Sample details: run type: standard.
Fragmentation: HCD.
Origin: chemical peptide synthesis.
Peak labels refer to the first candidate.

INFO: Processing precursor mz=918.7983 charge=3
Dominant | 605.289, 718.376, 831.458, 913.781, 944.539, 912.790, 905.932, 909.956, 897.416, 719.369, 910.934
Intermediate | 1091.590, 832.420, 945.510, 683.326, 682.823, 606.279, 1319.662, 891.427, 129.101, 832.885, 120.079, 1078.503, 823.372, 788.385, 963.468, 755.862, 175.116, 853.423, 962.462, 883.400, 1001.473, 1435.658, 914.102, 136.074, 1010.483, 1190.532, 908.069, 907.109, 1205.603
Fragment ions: 120.079 [imm(F)] | 175.116 [y1] | 605.289 [y5] | 682.823 [b12++] | 683.326 [b12++ isotope] | 718.376 [y6] | 823.372 [b15-H2O++] | 831.458 [y7] | 897.416 [b16-NH3++] | 905.932 [b16++] | 912.790 [precursor-H2O+++] | 944.539 [y8] | 962.462 [b17++] | 1010.483 [b18-NH3++] | 1078.503 [b9] | 1091.590 [y9]
Putative peptide: KFQVDMTLDANTANNFLLISDDLR, probability 90%
Modified residues: none
Elemental formula: C120H192N32O40S
Theoretical neutral mass: 2753.3694 Da
Error: +1.3 ppm
Observed mass: 2753.373 Da
Stretches of unproven order: K1-D9, A10-T12, A13-N15, S20-L23